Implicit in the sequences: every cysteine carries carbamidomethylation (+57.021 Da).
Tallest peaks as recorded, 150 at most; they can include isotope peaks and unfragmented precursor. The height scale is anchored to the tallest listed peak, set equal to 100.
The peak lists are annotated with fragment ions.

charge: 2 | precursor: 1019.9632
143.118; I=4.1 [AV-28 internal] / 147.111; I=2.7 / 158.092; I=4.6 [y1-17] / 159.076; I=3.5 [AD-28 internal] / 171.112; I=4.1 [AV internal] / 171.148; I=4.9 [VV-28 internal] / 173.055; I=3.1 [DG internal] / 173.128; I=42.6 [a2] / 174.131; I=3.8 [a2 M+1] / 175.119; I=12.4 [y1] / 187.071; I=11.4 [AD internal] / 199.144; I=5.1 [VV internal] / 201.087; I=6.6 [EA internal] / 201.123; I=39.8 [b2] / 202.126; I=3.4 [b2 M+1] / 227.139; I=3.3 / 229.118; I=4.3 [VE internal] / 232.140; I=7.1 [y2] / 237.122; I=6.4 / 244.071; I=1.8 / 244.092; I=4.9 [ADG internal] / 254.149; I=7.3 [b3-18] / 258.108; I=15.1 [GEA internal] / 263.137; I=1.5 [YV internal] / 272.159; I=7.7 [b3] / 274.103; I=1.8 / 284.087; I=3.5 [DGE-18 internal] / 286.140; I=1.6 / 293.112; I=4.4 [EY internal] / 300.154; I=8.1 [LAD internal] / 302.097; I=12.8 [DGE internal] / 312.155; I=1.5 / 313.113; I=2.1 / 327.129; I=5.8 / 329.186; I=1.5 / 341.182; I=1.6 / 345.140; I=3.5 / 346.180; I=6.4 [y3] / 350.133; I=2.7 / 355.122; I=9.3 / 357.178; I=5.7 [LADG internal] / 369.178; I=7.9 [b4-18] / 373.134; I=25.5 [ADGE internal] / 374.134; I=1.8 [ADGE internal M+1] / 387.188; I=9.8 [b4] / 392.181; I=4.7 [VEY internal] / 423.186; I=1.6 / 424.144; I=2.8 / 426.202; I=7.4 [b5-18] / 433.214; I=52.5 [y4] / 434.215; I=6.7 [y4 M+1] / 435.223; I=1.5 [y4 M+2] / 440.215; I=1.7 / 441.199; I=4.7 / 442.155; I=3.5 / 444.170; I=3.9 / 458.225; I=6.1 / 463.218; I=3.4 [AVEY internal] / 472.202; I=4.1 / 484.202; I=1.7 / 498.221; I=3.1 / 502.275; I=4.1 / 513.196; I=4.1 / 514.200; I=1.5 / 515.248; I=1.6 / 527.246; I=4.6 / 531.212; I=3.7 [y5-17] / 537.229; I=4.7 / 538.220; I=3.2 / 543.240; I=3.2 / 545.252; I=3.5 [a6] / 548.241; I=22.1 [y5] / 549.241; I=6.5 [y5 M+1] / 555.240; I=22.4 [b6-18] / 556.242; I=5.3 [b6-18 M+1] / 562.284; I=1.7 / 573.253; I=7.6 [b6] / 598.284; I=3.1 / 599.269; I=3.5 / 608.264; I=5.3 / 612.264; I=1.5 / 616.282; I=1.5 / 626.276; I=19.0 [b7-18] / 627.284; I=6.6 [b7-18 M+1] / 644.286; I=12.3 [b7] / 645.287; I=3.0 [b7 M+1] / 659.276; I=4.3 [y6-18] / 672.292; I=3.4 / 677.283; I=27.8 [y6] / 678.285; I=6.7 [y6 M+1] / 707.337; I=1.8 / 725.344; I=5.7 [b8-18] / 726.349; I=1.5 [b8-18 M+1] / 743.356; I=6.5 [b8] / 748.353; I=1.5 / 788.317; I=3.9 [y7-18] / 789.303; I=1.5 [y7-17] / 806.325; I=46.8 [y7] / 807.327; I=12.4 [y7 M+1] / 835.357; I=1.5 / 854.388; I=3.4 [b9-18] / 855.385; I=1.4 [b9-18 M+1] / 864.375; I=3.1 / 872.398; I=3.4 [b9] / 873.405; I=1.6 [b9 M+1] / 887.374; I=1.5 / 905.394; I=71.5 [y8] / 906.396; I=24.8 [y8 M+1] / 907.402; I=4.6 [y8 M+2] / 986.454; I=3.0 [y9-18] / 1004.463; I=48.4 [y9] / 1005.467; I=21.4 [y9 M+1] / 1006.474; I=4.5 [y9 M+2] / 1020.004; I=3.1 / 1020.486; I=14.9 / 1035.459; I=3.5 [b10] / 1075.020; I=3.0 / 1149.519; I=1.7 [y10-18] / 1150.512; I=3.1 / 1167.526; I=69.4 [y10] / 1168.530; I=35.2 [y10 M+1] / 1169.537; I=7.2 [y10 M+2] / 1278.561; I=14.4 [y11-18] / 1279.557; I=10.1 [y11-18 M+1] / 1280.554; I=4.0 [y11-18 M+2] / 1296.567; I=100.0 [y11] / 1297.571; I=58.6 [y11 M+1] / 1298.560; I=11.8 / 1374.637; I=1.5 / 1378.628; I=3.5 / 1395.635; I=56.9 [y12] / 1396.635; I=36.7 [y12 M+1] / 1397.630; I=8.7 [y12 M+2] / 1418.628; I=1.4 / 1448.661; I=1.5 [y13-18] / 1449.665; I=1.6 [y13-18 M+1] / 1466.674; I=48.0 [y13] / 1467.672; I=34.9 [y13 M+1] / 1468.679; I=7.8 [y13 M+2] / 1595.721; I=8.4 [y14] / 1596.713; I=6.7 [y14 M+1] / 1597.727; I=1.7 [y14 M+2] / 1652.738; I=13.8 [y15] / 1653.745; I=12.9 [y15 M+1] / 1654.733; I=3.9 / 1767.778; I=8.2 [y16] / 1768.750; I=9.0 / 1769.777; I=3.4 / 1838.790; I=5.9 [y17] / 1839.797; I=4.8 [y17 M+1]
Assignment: SLADGEAVEYVVEEDSNGR (99%)
Elemental formula: C84H131N23O36 | Monoisotopic mass: 2037.9127 Da | Explained intensity: 87% | Bonds covered: 17 of 18 | Observed mass: 2037.912 Da | Residues the ladder does not order: S1-L2

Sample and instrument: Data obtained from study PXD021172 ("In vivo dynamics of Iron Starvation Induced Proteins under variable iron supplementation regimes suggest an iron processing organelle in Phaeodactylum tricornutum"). Material from Phaeodactylum tricornutum was analysed. Conditions of this sample: material: cells. Proteolytic enzyme: trypsin. The peptides were measured on Q Exactive Plus.